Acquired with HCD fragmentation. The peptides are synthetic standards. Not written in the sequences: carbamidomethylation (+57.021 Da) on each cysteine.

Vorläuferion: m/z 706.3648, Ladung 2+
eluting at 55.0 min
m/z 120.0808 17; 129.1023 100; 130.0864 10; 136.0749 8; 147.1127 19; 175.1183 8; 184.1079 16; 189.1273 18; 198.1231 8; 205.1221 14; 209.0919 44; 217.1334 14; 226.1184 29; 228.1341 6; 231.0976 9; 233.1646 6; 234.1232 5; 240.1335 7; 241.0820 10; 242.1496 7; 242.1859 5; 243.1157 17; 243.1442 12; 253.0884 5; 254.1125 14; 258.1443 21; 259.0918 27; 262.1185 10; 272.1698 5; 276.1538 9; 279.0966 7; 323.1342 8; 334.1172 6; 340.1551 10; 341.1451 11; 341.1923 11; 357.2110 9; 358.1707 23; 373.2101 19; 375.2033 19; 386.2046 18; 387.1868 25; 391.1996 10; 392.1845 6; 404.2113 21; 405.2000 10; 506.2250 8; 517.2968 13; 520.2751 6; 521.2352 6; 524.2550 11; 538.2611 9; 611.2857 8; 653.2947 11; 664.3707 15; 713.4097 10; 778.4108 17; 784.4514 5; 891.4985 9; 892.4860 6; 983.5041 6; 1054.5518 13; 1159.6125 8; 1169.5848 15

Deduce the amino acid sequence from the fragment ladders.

The neutral mass is 1410.715 Da for the 2+ precursor at m/z 706.3648.

y ions in order from the C-terminus, measured from water plus a proton (19.018):
y1 147.1127: +128.0949 = K
y2 276.1538: +129.0411 = E
y3 404.2113: +128.0575 = Q
y4 517.2968: +113.0855 = L/I
y5 664.3707: +147.0739 = F
y6 778.4108: +114.0401 = N
y7 891.4985: +113.0877 = L/I
y8 1054.5518: +163.0533 = Y
y9 1169.5848: +115.0330 = D
Going from the last y ion to the whole peptide (MH+): 242.14 = a gap that could be E + L/I, or K + N

We read the b series from the N-terminus, starting from a proton (1.007):
b2 243.1442: +242.1369 = a gap that could be E + L/I, or K + N
b3 358.1707: +115.0265 = D
b4 521.2352: +163.0645 = Y

Partial sequence: [242.1369 Da]DYLNFLQEK. I and L are not distinguished.

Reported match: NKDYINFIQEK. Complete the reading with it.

The gap of 242.1369 is NK, calculated 242.138.
Total: 1410.714 Da calculated, 1410.715 Da from the precursor.

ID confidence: confident, 99%
Interpreted peaks:
y1-18: 129.1023
b2-17: 226.1184
y3-17: 387.1868
b3: 358.1707
y3: 404.2113
y2-18: 258.1443
y1: 147.1127
internal INF: 375.2033
y3-18: 386.2046
y6: 778.4108
immonium F: 120.0808
y9: 1169.5848
y5: 664.3707
y8: 1054.5518
y4: 517.2968
b2: 243.1442
b3-17: 341.1451
internal YIN: 391.1996
b3-18: 340.1551
y1-17: 130.0864
y2: 276.1538
y7: 891.4985
internal YINF: 538.2611
internal DYIN: 506.2250
immonium Y: 136.0749
b4: 521.2352
internal KDYI: 520.2751